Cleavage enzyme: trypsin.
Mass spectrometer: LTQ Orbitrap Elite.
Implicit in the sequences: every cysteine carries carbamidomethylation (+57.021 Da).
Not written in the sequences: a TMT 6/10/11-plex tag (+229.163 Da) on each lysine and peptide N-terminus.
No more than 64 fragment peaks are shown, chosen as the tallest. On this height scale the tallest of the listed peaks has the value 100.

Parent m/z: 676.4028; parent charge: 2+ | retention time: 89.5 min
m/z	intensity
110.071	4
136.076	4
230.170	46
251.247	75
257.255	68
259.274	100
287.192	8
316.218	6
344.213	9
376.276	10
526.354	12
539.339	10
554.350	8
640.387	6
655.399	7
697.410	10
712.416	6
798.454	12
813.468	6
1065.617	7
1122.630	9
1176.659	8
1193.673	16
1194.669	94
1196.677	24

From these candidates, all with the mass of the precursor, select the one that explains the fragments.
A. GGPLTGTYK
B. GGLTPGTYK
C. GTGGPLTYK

GGPLTGTYK (A). Per candidate, the matched b and y ions number 12 for A, 10 for B and 7 for C.

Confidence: near certain
Assignments: immonium Y (136.076) | whole tag (230.170) | b1 (287.192) | a2 (316.218) | b2 (344.213) | y1 (376.276) | a4 (526.354) | y2 (539.339) | b4 (554.350) | y3 (640.387) | b5 (655.399) | y4 (697.410) | b6 (712.416) | y5 (798.454) | b7 (813.468) | y8 (1065.617)